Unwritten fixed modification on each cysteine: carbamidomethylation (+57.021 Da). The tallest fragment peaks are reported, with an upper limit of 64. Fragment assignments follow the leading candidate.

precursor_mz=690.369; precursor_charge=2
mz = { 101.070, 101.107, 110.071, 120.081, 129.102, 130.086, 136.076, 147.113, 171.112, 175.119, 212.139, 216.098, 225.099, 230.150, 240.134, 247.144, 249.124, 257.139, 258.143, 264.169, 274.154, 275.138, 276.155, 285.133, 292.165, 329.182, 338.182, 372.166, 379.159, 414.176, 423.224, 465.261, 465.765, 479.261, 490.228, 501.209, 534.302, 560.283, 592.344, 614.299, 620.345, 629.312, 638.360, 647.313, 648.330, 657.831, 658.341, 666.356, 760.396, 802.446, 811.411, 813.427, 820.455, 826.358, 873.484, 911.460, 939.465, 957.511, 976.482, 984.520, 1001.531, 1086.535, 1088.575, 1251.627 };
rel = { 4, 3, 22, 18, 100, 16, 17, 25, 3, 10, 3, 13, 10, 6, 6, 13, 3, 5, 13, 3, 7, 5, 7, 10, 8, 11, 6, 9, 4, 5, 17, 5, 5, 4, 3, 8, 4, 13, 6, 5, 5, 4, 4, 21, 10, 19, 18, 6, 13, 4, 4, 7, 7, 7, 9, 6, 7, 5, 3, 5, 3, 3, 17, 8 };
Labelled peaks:
- 147.113: y1
- 276.155: y2
- 423.224: y3
- 560.283: y4
- 647.313: y5
- 760.396: y6
- 873.484: y7
- 1001.531: y8
- 1088.575: y9
- 1251.627: y10
- 292.165: b2
- 620.345: b5
- 820.455: b7
- 957.511: b8
- 479.261: b8++
- 129.102: y1-H2O
- 130.086: y1-NH3
- 258.143: y2-H2O
- 629.312: y5-H2O
- 984.520: y8-NH3
- 274.154: b2-H2O
- 275.138: b2-NH3
- 490.228: b4-NH3
- 802.446: b7-H2O
- 101.107: a1
- 264.169: a2
- 592.344: a5
- 216.098: int(SQ)
- 225.099: int(SH)
- 257.139: int(HF-CO)
- 285.133: int(HF)
- 329.182: int(SQI)
- 338.182: int(LSH)
- 372.166: int(SHF)
- 379.159: int(YSQ)
- 414.176: int(HFE)
- 501.209: int(SHFE)
- 101.070: Q immonium
- 110.071: H immonium
- 120.081: F immonium
- 136.076: Y immonium
Proposed sequence: KYSQILSHFEK
Confidence: 0.99
Modifications: none
Molecular formula: C64H98N16O18
Matched intensity: 75%
Order taken from the database: none

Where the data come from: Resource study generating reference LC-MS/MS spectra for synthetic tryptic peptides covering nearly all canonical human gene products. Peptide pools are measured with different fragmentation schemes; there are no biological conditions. Experimental condition: run type: standard. Fragmentation method: HCD. Sample: chemically synthesised peptides.